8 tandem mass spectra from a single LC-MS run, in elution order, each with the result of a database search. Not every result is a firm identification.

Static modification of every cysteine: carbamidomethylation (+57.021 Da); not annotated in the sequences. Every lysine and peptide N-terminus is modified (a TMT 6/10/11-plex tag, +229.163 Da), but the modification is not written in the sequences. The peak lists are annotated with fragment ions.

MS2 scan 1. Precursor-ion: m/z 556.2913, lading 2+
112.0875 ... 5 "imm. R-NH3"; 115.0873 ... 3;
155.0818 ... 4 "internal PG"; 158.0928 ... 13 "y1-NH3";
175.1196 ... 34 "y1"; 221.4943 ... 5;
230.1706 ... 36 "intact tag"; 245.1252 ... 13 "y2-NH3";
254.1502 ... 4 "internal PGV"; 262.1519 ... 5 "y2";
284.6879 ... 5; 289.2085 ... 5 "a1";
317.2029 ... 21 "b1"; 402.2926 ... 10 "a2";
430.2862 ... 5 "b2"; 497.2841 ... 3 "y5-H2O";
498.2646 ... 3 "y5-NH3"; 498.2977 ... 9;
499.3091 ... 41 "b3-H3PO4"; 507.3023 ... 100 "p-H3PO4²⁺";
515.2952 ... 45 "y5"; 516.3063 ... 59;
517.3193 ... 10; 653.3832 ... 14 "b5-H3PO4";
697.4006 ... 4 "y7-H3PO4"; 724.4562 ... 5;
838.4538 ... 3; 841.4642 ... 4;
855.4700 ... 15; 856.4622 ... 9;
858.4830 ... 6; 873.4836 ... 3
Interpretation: SLS(+79.97)PGVSR (prob. 0.95)
Elemental formula: C41[13C]4H80N12[15N]O17P
Explained intensity: 73%
Bond coverage: 5 of 7
Taxon: Mus musculus
Precursor neutral mass: 1110.568 Da

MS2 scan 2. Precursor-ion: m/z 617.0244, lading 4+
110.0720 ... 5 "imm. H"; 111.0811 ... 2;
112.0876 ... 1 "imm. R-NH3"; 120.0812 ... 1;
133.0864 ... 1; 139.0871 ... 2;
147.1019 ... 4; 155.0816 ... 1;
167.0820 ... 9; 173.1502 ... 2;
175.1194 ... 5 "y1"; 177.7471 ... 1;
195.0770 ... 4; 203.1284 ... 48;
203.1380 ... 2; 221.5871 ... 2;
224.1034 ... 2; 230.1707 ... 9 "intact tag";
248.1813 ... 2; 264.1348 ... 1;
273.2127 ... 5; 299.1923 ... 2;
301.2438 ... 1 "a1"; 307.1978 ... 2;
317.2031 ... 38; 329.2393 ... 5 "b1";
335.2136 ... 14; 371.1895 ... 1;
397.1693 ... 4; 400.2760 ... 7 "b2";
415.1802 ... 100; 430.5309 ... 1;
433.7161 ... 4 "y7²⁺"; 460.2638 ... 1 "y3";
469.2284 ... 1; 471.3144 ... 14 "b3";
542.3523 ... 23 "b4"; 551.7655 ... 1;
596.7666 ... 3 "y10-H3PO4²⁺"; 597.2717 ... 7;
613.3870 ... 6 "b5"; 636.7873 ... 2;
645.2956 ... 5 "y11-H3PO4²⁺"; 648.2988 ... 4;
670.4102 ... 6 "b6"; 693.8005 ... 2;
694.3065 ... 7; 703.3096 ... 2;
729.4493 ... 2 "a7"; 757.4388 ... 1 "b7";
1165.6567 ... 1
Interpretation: VAAAAGSGPS(+79.97)PPCS(+79.97)PGHDRER (prob. 0.95)
Elemental formula: C92[13C]4H156N31[15N]O38P2S
Explained intensity: 26%
Bond coverage: 10 of 20
Taxon: Mus musculus
Precursor neutral mass: 2464.068 Da

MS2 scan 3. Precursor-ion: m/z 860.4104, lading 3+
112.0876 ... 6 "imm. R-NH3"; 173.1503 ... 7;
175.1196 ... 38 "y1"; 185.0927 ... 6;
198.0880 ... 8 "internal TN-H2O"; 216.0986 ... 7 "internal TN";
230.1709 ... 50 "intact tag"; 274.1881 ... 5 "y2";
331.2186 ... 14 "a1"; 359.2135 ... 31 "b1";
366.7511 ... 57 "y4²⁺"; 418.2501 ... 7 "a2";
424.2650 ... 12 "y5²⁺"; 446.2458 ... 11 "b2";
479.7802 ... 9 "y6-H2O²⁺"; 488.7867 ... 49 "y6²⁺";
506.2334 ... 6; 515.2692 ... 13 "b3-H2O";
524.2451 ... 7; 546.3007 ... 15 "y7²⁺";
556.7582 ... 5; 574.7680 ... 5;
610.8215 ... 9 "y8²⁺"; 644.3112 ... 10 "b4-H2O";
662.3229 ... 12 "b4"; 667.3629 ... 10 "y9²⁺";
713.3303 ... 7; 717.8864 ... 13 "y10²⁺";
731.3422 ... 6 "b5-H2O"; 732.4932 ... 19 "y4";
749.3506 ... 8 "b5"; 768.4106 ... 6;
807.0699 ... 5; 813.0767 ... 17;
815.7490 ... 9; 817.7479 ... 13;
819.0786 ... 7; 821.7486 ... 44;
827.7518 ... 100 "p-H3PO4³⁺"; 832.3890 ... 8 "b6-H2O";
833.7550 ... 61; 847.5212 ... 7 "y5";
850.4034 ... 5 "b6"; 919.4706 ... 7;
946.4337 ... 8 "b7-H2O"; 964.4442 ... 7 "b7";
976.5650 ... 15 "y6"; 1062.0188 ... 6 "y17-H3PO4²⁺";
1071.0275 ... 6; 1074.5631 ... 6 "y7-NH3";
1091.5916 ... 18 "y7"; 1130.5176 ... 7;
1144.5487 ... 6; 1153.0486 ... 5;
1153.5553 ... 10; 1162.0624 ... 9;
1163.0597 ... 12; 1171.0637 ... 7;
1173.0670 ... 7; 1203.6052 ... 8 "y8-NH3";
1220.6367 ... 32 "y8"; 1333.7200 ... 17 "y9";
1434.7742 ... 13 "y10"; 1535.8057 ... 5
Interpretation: ESSESTNT(+79.97)TIEDEDTKVR (prob. 0.60); ESSEST(+79.97)NTTIEDEDTKVR (prob. 0.30); ESSES(+79.97)TNTTIEDEDTKVR (prob. 0.05)
Localization is not certain.
Taxon: Mus musculus
Precursor neutral mass: 2578.209 Da

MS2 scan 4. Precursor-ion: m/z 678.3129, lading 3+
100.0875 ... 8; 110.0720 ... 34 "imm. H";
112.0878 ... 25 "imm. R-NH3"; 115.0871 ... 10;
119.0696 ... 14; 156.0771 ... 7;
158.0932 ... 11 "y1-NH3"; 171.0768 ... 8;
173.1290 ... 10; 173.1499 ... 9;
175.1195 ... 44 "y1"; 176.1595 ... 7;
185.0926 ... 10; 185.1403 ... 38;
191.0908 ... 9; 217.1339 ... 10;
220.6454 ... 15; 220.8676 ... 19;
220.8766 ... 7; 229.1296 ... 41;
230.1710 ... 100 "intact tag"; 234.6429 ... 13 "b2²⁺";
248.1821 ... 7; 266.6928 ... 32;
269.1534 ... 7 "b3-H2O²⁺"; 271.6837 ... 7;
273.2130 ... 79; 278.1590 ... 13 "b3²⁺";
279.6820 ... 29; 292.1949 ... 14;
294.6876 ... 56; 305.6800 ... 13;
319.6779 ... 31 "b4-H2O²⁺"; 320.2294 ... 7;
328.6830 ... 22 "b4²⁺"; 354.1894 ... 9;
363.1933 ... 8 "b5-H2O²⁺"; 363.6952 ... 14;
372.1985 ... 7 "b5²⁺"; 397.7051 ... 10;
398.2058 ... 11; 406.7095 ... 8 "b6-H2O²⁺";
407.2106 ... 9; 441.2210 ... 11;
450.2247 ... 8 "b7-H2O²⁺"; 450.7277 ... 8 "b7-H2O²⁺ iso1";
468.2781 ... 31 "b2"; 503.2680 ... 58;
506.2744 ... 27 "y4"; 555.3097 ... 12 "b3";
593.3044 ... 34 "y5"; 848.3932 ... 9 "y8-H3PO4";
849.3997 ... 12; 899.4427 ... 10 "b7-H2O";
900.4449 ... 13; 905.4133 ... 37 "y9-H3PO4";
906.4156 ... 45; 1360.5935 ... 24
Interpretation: THSTSSSIGS(+79.97)GESPFSR (prob. 0.45); THST(+79.97)SSSIGSGESPFSR (prob. 0.20); THSTS(+79.97)SSIGSGESPFSR (prob. 0.15); THSTSS(+79.97)SIGSGESPFSR (prob. 0.10)
Localization is not certain.
Taxon: Mus musculus
Precursor neutral mass: 2031.917 Da

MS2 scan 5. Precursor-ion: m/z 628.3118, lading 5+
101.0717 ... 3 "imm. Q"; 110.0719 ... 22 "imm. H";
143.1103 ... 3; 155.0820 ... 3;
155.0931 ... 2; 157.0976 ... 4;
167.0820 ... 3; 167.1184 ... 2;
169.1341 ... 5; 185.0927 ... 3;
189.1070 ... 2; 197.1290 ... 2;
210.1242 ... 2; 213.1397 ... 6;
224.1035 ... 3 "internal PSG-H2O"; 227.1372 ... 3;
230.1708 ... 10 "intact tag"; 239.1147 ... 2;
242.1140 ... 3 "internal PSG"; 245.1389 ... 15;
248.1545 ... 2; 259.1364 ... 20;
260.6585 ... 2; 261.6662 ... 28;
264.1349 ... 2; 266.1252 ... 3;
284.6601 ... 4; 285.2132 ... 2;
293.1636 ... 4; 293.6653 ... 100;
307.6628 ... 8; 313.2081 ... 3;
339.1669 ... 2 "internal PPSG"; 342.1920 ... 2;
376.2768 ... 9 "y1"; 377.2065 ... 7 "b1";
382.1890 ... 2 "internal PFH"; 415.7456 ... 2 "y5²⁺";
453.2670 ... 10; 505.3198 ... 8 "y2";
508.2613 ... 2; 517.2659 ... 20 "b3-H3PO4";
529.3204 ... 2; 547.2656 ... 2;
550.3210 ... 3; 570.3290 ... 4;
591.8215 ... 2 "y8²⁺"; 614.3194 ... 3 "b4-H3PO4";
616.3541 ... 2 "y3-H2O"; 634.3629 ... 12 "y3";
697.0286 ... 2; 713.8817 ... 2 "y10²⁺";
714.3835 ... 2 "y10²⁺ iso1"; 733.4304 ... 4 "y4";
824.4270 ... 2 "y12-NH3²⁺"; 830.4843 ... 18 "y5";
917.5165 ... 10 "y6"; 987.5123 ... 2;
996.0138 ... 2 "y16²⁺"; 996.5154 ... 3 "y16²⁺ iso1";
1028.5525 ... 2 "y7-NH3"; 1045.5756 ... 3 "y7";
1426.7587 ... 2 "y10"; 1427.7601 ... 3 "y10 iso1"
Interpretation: M(+15.99)AS(+79.97)PPPSGPPSAAHTPFHQSPVEEK (prob. 0.99)
Elemental formula: C130[13C]8H212N33[15N]2O44PS
Explained intensity: 39%
Bond coverage: 11 of 24
Taxon: Mus musculus
Precursor neutral mass: 3136.523 Da

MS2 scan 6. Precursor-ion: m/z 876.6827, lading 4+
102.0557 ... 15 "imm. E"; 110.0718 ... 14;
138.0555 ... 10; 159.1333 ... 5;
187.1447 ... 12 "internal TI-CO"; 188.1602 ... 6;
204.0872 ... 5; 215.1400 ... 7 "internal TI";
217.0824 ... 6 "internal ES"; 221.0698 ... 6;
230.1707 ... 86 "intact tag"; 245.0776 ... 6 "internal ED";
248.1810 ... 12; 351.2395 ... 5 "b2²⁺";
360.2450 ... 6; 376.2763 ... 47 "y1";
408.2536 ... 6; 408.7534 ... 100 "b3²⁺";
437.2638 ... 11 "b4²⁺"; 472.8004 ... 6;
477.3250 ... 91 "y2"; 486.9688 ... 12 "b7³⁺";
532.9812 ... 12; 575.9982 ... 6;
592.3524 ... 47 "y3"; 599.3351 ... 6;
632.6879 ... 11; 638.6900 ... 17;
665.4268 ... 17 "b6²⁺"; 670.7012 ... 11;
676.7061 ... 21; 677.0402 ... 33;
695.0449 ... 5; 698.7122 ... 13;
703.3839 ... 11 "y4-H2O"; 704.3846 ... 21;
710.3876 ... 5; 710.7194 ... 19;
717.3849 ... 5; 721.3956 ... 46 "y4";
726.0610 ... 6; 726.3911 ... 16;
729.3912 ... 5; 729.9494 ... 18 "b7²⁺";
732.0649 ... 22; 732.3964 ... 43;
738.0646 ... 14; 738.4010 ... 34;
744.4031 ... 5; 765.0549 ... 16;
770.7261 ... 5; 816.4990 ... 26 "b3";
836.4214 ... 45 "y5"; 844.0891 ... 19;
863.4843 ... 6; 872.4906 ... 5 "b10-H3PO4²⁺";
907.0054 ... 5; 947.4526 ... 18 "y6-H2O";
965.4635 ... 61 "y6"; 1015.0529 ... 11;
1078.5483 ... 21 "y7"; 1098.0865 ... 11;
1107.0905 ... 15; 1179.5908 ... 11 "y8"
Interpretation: KNDGVKESS(+79.97)ES(+79.97)TNTTIEDEDTK (prob. 0.20); KNDGVKES(+79.97)SES(+79.97)TNTTIEDEDTK (prob. 0.20); KNDGVKESS(+79.97)EST(+79.97)NTTIEDEDTK (prob. 0.15); KNDGVKES(+79.97)SEST(+79.97)NTTIEDEDTK (prob. 0.10); another sequence or form (prob. 0.35)
Localization is not certain.
Precursor neutral mass: 3502.702 Da

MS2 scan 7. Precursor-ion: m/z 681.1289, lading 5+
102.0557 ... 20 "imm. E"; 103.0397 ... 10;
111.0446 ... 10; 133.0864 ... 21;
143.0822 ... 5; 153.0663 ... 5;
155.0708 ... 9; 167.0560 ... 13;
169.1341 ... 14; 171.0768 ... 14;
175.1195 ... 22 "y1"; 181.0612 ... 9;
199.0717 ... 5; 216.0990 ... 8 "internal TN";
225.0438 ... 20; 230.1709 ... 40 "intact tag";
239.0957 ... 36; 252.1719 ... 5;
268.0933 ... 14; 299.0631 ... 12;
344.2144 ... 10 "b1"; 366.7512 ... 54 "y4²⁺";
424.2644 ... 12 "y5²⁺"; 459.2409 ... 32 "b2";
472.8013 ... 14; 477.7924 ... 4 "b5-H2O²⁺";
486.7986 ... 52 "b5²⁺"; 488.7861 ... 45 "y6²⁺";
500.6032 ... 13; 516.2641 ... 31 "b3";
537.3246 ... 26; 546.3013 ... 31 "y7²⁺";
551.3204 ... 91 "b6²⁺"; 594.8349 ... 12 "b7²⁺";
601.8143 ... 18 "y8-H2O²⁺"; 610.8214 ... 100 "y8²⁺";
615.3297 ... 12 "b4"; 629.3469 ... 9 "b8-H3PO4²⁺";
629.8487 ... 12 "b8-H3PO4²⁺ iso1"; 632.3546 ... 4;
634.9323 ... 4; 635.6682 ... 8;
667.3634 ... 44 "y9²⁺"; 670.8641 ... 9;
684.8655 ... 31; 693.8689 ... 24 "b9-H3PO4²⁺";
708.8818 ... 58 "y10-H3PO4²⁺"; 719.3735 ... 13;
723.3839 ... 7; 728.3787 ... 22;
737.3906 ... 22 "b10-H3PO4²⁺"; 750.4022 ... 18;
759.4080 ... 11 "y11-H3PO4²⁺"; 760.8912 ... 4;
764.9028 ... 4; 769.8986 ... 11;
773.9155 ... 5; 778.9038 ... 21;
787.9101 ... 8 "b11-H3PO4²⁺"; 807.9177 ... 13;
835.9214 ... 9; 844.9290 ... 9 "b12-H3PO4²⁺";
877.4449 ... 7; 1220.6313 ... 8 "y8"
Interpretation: NDGVKESS(+79.97)ESTNTT(+79.97)IEDEDTKVR (prob. 0.75); NDGVKES(+79.97)SESTNTT(+79.97)IEDEDTKVR (prob. 0.10); NDGVKESS(+79.97)ESTNT(+79.97)TIEDEDTKVR (prob. 0.05)
Localization is not certain.
Taxon: Mus musculus
Precursor neutral mass: 3400.608 Da

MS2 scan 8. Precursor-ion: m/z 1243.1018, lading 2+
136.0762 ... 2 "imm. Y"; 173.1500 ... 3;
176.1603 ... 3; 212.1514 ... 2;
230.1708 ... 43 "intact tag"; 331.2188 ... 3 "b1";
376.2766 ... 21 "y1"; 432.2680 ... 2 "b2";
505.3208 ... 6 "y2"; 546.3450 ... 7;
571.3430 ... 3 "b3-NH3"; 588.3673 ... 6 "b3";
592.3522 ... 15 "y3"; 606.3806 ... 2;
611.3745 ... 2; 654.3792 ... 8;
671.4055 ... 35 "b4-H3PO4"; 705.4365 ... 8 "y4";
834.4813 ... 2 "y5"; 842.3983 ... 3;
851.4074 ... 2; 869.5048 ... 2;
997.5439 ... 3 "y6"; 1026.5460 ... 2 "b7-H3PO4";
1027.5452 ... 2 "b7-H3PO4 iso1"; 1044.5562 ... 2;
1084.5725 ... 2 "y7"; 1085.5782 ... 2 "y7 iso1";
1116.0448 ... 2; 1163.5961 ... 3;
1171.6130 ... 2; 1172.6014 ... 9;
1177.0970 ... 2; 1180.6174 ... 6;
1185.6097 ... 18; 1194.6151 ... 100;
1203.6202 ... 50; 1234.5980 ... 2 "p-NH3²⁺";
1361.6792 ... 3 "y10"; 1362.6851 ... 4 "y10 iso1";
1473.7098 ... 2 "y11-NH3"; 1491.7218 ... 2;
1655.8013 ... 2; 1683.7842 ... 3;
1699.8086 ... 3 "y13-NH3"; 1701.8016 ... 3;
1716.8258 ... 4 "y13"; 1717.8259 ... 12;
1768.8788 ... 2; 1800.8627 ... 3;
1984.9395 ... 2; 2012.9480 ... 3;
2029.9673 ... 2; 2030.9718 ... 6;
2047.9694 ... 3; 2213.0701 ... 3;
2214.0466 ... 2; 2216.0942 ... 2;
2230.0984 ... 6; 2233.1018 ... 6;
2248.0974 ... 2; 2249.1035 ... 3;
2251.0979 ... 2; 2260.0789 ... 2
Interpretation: TTRT(+79.97)PEEGGYSYEISEK (prob. 0.98)
Elemental formula: C99[13C]8H168N23[15N]2O40P
Explained intensity: 37%
Bond coverage: 12 of 16
Taxon: Mus musculus
Precursor neutral mass: 2484.189 Da

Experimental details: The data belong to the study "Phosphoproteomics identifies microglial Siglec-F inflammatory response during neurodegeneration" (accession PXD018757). The sample was obtained from Mus musculus. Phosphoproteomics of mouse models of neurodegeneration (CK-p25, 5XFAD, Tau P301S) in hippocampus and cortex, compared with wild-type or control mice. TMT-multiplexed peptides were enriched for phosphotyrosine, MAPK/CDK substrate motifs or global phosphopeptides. Experimental condition: method: TMT labelled, phosphopeptide enrichment, LC-MS/MS. Peptides were produced with trypsin as the protease. The experiment used HCD for fragmentation.